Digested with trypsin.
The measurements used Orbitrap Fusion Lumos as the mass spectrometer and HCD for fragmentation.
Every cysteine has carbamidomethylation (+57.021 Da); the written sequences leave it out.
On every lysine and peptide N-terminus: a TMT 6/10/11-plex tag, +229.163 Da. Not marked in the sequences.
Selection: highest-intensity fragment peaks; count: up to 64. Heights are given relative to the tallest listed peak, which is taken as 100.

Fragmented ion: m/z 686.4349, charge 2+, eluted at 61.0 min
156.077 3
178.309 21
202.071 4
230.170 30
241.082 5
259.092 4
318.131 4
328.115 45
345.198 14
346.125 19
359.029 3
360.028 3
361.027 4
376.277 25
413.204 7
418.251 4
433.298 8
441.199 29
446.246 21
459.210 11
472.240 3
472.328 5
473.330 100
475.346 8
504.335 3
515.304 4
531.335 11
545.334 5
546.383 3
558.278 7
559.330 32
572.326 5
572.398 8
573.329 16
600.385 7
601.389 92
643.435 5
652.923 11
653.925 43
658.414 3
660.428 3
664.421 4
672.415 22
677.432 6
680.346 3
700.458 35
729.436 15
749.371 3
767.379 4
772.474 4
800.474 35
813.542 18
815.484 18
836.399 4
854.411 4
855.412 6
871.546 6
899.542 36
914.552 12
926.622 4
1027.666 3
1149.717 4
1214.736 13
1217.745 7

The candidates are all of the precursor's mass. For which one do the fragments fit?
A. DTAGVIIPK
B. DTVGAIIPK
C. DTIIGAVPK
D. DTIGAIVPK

DTIIGAVPK, option C. Count of matched b and y ions: 7 for A, 7 for B, 15 for C and 11 for D.

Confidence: almost certain
Fragment matches: cleaved tag (230.170), b1 (345.198), y1 (376.277), a2 (418.251), b2 (446.246), y2 (473.330), a3 (531.335), b3 (559.330), y3 (572.398), y4 (643.435), b4 (672.415), parent-H2O++ (677.432), y5 (700.458), b5 (729.436), a6 (772.474), b6 (800.474), y6 (813.542), a7 (871.546), b7 (899.542), y7 (926.622), y8 (1027.666)